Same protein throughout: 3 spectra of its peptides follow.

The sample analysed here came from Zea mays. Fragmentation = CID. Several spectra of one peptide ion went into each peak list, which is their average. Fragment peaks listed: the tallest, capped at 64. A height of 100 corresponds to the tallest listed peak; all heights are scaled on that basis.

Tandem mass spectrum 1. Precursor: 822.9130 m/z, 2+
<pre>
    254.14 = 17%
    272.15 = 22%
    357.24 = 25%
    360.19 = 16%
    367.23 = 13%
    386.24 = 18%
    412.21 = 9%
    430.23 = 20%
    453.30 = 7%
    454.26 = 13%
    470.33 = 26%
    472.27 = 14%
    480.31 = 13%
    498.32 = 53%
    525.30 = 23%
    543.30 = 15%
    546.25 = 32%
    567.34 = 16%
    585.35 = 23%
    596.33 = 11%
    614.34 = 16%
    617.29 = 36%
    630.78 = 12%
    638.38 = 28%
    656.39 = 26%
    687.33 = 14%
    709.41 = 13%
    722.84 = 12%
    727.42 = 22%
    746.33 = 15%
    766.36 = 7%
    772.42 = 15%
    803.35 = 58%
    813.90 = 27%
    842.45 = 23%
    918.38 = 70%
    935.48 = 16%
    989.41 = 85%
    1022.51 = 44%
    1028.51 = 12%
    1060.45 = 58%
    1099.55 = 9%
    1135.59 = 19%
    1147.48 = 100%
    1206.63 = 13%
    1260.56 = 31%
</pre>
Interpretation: LSALLSAADGEAGEAGGR (very strong)
Explained peaks: [(1147.48, "y13"), (989.41, "y11"), (918.38, "y10"), (803.35, "y9"), (1060.45, "y12"), (498.32, "b5"), (617.29, "y7"), (546.25, "y6"), (1260.56, "y14"), (638.38, "b7-H2O"), (813.90, "parent-H2O(2+)"), (656.39, "b7"), (470.33, "a5"), (585.35, "b6"), (842.45, "b9"), (727.42, "b8"), (272.15, "b3"), (254.14, "b3-H2O"), (567.34, "b6-H2O"), (360.19, "y4"), (746.33, "y8"), (687.33, "y15(2+)"), (709.41, "b8-H2O"), (480.31, "b5-H2O"), (367.23, "b4-H2O"), (722.84, "y16(2+)"), (630.78, "y14(2+)"), (1028.51, "b11"), (1099.55, "b12"), (766.36, "y17(2+)")]

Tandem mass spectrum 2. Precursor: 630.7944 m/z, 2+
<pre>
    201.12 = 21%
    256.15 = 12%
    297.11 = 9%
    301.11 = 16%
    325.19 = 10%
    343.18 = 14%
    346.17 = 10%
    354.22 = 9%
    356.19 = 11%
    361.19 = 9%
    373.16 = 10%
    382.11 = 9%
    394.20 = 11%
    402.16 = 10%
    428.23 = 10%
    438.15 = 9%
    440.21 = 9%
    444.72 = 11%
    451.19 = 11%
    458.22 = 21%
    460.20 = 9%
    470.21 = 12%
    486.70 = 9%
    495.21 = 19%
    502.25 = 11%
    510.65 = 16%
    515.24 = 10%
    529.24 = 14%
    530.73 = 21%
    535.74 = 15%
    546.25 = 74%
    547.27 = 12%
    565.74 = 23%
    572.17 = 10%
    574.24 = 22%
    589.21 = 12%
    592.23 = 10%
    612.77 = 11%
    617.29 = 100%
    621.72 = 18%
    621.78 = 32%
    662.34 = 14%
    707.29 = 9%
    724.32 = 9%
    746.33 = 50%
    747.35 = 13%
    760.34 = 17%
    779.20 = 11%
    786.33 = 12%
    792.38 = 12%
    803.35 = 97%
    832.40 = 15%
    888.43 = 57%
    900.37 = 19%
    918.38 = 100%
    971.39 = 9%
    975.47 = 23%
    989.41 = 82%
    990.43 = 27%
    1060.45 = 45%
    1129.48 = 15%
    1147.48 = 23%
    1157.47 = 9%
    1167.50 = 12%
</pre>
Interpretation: LSAADGEAGEAGGR (very strong)
Explained peaks: [(918.38, "y10"), (617.29, "y7"), (803.35, "y9"), (989.41, "y11"), (546.25, "y6"), (746.33, "y8"), (1060.45, "y12"), (621.78, "parent-H2O(2+)"), (565.74, "y13-NH3(2+)"), (1147.48, "y13"), (574.24, "y13(2+)"), (530.73, "y12(2+)"), (458.22, "b5"), (201.12, "b2"), (900.37, "y10-H2O"), (495.21, "y11(2+)"), (1129.48, "y13-H2O"), (747.35, "y8 13C"), (786.33, "y9-NH3"), (451.19, "y10-NH3(2+)"), (325.19, "b4-H2O"), (515.24, "b6"), (971.39, "y11-H2O"), (486.70, "y11-NH3(2+)"), (440.21, "b5-H2O")]

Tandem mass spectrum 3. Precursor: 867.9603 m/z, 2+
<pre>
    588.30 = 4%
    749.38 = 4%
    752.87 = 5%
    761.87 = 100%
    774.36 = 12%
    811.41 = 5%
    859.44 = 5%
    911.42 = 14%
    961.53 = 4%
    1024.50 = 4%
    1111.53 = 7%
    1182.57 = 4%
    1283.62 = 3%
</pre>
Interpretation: LVPAATASLHGEVQADR (very strong)
Explained peaks: [(761.87, "y15(2+)"), (911.42, "y8"), (774.36, "y7"), (1111.53, "y10"), (752.87, "y15-H2O(2+)"), (811.41, "y16(2+)"), (1024.50, "y9"), (1182.57, "y11"), (588.30, "y5"), (961.53, "b10"), (1283.62, "y12")]

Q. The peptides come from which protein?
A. DIMBOA UDP-glucosyltransferase BX8 (Bx8, Q8W2B7).

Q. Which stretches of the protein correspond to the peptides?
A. LSALLSAADGEAGEAGGR (95-112), LSAADGEAGEAGGR (99-112), LVPAATASLHGEVQADR (245-261).

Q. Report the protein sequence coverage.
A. Together they cover 35 out of 459 residues (8%).